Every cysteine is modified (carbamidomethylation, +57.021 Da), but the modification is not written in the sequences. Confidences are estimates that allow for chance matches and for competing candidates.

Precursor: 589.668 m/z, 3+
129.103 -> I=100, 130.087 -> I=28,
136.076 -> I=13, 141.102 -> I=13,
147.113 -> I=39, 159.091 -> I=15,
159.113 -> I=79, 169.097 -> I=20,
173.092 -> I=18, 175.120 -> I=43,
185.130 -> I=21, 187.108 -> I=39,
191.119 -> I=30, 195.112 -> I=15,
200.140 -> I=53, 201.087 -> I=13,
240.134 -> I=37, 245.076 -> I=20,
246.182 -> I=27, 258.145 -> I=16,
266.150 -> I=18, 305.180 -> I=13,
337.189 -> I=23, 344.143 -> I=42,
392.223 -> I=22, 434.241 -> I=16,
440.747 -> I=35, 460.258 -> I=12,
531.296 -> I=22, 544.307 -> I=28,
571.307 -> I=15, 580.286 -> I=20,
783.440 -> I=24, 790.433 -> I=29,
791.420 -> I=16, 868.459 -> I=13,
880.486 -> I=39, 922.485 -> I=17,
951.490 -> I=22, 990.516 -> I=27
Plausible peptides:
1) IAATPPPPAAPPAAPAATGK	fairly confident, 90%
Modifications: none; Monoisotopic mass: 1765.9727 Da; Matched intensity: 47%; Measured neutral mass: 1765.982 Da; Residues the ladder does not order: I1-A2, A3-A10, P12-A14, P15-A17, T18-G19
Ions assigned: 129.10: y1-H2O, 187.11: y2-NH3, 147.11: y1, 880.49: y10, 240.13: internal PAA, 440.75: y10(2+), 544.31: y6, 130.09: y1-NH3, 783.44: y9, 337.19: internal PPAA, 531.30: internal PPPPAA, 392.22: y9(2+), 185.13: b2, 266.15: internal PPA, 434.24: internal PPPAA, 305.18: y3, 460.26: internal PPPPA

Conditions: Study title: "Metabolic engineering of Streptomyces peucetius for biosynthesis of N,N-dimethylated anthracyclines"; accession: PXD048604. Sample: Streptomyces peucetius subsp. caesius. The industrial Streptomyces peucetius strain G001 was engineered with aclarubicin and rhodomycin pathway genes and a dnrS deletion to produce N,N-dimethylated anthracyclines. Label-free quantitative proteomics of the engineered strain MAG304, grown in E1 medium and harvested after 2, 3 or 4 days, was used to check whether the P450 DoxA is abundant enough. The peptides result from digestion with trypsin. The spectra come from Q Exactive HF, and fragmentation was by HCD.